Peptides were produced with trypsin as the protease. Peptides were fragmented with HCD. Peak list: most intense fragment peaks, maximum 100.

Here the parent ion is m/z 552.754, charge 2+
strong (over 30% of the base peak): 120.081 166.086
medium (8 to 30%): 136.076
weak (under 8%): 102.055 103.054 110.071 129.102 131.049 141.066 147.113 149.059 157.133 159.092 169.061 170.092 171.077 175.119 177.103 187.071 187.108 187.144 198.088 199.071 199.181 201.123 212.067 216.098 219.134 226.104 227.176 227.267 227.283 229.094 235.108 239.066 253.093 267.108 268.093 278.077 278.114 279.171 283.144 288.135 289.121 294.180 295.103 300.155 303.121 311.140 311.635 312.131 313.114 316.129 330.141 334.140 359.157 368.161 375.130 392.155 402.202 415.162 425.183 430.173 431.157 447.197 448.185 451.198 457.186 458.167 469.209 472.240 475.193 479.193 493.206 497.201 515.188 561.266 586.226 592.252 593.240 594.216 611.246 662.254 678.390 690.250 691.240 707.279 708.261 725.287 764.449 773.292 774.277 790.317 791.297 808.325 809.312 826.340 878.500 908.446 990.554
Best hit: EGFYNNTIF (confidence 0.99)
Calculated monoisotopic mass: 1103.4924 Da | Measured neutral mass: 1103.493 Da | Peptide ends: one end was not made by the enzyme
Annotation: y1 = 166.086; y2 = 279.171; b2 = 187.071; b3 = 334.140; b4 = 497.201; b5 = 611.246; b6 = 725.287; b7 = 826.340; b2-H2O = 169.061; b3-H2O = 316.129; b4-H2O = 479.193; b5-H2O = 593.240; b5-NH3 = 594.216; b6-H2O = 707.279; b6-NH3 = 708.261; b7-H2O = 808.325; b7-NH3 = 809.312; a1 = 102.055; a4 = 469.209; NT-H2O internal = 198.088; NT internal = 216.098; NN internal = 229.094; YN internal = 278.114; FY-CO internal = 283.144; FY internal = 311.140; NNT-H2O internal = 312.131; NNT internal = 330.141; GFY internal = 368.161; YNN internal = 392.155; FYN internal = 425.183; YNNT internal = 493.206; imm F = 120.081; imm Y = 136.076